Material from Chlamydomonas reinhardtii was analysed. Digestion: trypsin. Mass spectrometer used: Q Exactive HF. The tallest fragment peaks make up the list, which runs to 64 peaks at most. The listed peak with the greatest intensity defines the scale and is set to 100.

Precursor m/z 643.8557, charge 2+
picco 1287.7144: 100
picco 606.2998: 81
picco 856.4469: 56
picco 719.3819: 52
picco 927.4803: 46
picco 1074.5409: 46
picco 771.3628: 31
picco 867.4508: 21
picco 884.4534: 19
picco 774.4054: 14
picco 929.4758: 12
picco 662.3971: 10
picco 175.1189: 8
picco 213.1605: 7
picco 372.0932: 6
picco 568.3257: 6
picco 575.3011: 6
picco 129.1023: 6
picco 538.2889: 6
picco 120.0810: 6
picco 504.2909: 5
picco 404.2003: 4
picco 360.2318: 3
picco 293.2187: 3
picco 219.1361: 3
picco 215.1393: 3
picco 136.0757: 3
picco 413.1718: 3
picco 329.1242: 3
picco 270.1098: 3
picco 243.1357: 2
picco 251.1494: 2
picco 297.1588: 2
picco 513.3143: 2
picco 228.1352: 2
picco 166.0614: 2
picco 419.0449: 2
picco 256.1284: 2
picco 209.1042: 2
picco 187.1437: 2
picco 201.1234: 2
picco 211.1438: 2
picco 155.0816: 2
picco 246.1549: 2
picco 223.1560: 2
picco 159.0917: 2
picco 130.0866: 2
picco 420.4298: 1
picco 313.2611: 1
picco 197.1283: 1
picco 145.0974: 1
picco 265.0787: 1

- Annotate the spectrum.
  606.2998 = y5, 856.4469 = y7, 719.3819 = y6, 927.4803 = y8, 1074.5409 = y9, 175.1189 = y1, 213.1605 = b2, 568.3257 = b5, 120.0810 = immonium F, 360.2318 = b3, 136.0757 = immonium Y, 251.1494 = HL internal, 209.1042 = AH internal, 211.1438 = LP internal, 223.1560 = HL-CO internal

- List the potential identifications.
  VLFAHLPNYGR, 99%

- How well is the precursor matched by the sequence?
  Since the calculated m/z is 643.8538, the error works out to +2.9 ppm.

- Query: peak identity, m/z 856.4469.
  m/z: 856.4469 | Ion: y7 | Description: the last 7 residues (HLPNYGR), charge 1+

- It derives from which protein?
  Clathrin heavy chain (CHLRE_02g101400v5, A0A2K3E2B8), residues 1227 to 1237.

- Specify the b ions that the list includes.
  b2, b3 and b5.